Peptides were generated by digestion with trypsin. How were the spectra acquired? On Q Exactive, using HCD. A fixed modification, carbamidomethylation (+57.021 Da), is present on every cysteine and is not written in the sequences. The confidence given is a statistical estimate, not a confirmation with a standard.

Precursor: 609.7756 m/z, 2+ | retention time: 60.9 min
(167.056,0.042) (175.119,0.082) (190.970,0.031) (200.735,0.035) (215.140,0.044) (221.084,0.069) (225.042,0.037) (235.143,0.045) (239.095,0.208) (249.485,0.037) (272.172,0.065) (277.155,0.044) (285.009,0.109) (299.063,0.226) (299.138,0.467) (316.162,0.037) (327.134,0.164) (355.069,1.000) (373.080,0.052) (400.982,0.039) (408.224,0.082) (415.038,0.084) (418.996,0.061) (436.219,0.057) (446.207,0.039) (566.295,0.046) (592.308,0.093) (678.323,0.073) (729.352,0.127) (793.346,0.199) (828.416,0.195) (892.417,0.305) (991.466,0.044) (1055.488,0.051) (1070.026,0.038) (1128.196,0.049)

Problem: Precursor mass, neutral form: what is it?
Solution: 1217.537 Da. Working: subtract the proton mass 1.00728 from the m/z, then multiply by 2.

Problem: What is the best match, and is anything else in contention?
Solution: YYVDM(+15.99)ENIR
Confidence: very strong, 99%

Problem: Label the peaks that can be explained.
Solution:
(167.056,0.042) [none] (175.119,0.082) [y1] (190.970,0.031) [none] (200.735,0.035) [none] (215.140,0.044) [none] (221.084,0.069) [none] (225.042,0.037) [none] (235.143,0.045) [none] (239.095,0.208) [none] (249.485,0.037) [none] (272.172,0.065) [none] (277.155,0.044) [none] (285.009,0.109) [none] (299.063,0.226) [none] (299.138,0.467) [a2] (316.162,0.037) [none] (327.134,0.164) [b2] (355.069,1.000) [none] (373.080,0.052) [none] (400.982,0.039) [none] (408.224,0.082) [none] (415.038,0.084) [none] (418.996,0.061) [none] (436.219,0.057) [none] (446.207,0.039) [none] (566.295,0.046) [none] (592.308,0.093) [none] (678.323,0.073) [y5] (729.352,0.127) [y6-CH4SO] (793.346,0.199) [y6] (828.416,0.195) [y7-CH4SO] (892.417,0.305) [y7] (991.466,0.044) [none] (1055.488,0.051) [y8] (1070.026,0.038) [none] (1128.196,0.049) [none]

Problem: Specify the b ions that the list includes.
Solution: b2.